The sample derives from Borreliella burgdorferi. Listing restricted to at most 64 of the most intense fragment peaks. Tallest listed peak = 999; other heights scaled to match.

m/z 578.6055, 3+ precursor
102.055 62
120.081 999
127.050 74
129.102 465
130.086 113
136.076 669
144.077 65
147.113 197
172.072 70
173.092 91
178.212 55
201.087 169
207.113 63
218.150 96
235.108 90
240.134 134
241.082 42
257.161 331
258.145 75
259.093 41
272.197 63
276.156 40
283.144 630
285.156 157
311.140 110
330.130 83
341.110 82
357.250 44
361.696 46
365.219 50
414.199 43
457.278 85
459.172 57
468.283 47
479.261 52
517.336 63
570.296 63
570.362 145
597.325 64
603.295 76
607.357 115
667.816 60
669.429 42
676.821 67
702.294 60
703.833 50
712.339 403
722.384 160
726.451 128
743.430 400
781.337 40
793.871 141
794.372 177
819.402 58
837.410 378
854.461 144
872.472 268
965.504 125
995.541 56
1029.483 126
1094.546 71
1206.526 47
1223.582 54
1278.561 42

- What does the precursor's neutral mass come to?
  M = (m/z − 1.00728) × 3 = 1732.795 Da.

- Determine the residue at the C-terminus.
  Lysine [K].

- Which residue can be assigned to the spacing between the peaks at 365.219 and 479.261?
  Taking the difference yields 114.042, in agreement with asparagine (N), residue mass 114.043.

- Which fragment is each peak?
  147.113 = y1; 218.150 = y2; 365.219 = y3; 479.261 = y4; 240.134 = y4++; 607.357 = y5; 722.384 = y6; 361.696 = y6++; 837.410 = y7; 965.504 = y8; 1094.546 = y9; 1223.582 = y10; 676.821 = y11++; 712.339 = y12++; 793.871 = y13++; 311.140 = b2; 129.102 = y1-H2O; 130.086 = y1-NH3; 819.402 = y7-H2O; 603.295 = y10-H2O++; 667.816 = y11-H2O++; 283.144 = a2; 173.092 = AE-CO internal; 201.087 = AE internal; 207.113 = YA-CO internal; 235.108 = YA internal; 241.082 = EE-H2O internal; 258.145 = EK internal; 259.093 = EE internal; 330.130 = AEE internal; 459.172 = AEEE internal; 102.055 = E immonium; 120.081 = F immonium; 136.076 = Y immonium; 794.372 = y13++ isotope

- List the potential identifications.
  FYAEEEKN[+0.9840]DKNFAK (confident)